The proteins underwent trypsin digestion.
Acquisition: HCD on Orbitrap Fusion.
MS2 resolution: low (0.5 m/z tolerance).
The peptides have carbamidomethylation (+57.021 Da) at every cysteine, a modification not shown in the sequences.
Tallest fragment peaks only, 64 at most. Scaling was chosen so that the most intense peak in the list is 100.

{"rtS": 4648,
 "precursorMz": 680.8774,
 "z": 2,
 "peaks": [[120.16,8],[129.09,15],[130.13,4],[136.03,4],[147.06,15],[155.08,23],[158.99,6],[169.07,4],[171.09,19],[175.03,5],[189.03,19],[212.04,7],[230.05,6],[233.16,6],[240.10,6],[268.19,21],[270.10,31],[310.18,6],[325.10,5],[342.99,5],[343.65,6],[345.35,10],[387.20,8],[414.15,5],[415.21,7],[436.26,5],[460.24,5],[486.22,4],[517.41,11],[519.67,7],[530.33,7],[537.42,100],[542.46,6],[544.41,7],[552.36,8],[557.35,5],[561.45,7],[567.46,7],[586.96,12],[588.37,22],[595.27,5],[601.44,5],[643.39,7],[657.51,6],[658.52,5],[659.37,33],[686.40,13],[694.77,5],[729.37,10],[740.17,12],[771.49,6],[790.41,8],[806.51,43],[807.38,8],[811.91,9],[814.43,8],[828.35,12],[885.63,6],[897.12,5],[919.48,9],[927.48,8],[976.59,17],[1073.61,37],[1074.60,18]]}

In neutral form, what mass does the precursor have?
It comes to 1359.740 Da, via (m/z − 1.00728) × 2.

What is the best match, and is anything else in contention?
TSVPGLFAAGDVVK
Est. probability: 99%
Also possible: nothing close

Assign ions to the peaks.
mz,ion
120.16,imm(F)
129.09,y1-H2O
147.06,y1
171.09,b2-H2O
189.03,b2
270.10,b3-H2O
345.35,y3
414.15,a5
517.41,y5
537.42,y11 2+ or b6-H2O
586.96,y12 2+
588.37,y6
659.37,y7
806.51,y8
807.38,y8 isotope
919.48,y9
976.59,y10
1073.61,y11
1074.60,y11 isotope